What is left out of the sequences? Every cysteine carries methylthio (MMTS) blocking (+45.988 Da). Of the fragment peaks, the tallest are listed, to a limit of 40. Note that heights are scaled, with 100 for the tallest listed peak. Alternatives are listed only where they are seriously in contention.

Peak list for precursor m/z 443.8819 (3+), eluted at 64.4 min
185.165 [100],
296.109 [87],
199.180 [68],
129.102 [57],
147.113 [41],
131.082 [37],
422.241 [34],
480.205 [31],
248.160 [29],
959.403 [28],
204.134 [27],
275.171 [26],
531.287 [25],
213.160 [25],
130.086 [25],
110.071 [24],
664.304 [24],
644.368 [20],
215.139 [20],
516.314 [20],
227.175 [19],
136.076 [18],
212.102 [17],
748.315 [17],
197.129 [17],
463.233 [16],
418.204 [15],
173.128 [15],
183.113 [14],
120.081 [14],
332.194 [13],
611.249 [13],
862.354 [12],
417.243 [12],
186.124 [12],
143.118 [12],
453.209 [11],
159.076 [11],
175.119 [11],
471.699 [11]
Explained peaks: {"y1": 147.113, "y2": 296.109, "y5": 611.249, "y6": 748.315, "y7": 862.354, "y8": 959.403, "y8++": 480.205, "b2": 213.160, "y1-H2O": 129.102, "y1-NH3": 130.086, "y8-NH3++": 471.699, "a2": 185.165, "internal SA-CO": 131.082, "internal SA": 159.076, "internal PN": 212.102, "internal HTVD": 453.209, "internal PNHTVD": 664.304, "imm(H)": 110.071}
Best match: VLSAPNHTVDCK [confident]
Modified residues: only the fixed ones | Formula: C55H92N16O18S2 | Theoretical neutral mass: 1328.6217 Da | Mass error: +1.6 ppm | Stretches of unproven order: V1-L2, S3-A4, T8-D10

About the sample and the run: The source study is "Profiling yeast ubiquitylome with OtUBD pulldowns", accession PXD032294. In terms of species, the sample is from Saccharomyces cerevisiae. Conditions of this sample: material: whole cell lysate, affinity pulldown eluate; medium: YPD; time: mid-exponential phase. The protease used was trypsin. MS instrument: Q Exactive.